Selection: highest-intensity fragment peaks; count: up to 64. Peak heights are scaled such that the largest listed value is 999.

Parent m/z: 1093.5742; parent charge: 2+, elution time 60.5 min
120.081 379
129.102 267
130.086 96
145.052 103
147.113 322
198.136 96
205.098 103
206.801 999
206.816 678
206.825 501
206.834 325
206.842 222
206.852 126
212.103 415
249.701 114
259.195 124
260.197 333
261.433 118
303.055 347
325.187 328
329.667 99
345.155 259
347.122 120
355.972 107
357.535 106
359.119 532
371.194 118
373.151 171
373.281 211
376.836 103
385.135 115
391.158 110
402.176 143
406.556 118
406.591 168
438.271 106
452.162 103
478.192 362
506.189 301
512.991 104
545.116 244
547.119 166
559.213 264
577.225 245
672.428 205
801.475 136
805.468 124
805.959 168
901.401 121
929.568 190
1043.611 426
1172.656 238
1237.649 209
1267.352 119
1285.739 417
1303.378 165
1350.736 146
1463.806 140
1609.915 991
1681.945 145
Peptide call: DEGGFAPNILENKEGLELLK
Confidence: secure, 99%
Next best: none
PTMs: none; Molecular formula: C97H156N24O33; Calculated mass: 2185.1267 Da; Mass error: +3.3 ppm; Intensity explained: 47%; Bonds covered: 12 of 19; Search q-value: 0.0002; Organism: Homo sapiens; Neutral mass: 2185.134 Da; Termini: one end was not made by the enzyme
Fragment ions:
- 120.081: imm. F
- 129.102: y1-H2O
- 130.086: y1-NH3
- 147.113: y1
- 260.197: y2
- 325.187: int. PNI
- 359.119: b4
- 373.281: y3
- 391.158: int. EGGF
- 438.271: int. PNIL
- 478.192: a5
- 506.189: b5
- 559.213: b6-H2O
- 577.225: b6
- 672.428: y6
- 801.475: y7
- 805.468: y14²⁺
- 901.401: b9
- 929.568: y8
- 1043.611: y9
- 1172.656: y10
- 1285.739: y11
- 1609.915: y14

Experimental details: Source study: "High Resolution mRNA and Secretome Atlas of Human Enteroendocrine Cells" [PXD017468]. organism=Homo sapiens. Experimental condition: material: organoid conditioned medium; treatment: forskolin; dose: 10 µM; time: 24 h secretion after 5 days differentiation; extract: 10 kDa filtrate, endogenous peptides. Peptides were produced with trypsin as the protease. Setup: Q Exactive HF, HCD.